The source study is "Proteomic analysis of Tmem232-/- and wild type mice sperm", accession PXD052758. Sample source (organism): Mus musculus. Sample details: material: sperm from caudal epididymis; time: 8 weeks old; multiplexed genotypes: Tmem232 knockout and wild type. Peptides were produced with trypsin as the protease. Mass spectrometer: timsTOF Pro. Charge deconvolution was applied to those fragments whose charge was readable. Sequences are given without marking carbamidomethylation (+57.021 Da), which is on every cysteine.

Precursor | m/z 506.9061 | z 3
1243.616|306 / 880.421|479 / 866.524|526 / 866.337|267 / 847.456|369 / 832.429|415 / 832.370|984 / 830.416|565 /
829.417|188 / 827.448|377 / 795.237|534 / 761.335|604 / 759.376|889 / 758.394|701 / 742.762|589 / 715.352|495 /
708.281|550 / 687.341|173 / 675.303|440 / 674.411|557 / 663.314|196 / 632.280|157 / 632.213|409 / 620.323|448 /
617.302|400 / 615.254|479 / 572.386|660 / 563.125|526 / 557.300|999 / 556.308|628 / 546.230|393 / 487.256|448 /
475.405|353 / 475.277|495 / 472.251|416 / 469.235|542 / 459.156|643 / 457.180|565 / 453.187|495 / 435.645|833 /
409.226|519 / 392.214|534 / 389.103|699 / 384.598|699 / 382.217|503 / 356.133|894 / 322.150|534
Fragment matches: 409.226 y3, 556.308 y4, 687.341 y5, 761.335 b6, 829.417 y7, 832.370 b7
Suggested sequence: KCQSWAAMFPHR (strong)
Calculated monoisotopic mass: 1517.7020 Da
Error: -3.6 ppm
Cleavages seen: 5 of 11
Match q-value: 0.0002
From protein: Plasminogen (Plg, P20918)
Taxon: Mus musculus
Observed mass: 1517.696 Da
Order not shown by the fragments: K1-W5, P10-R12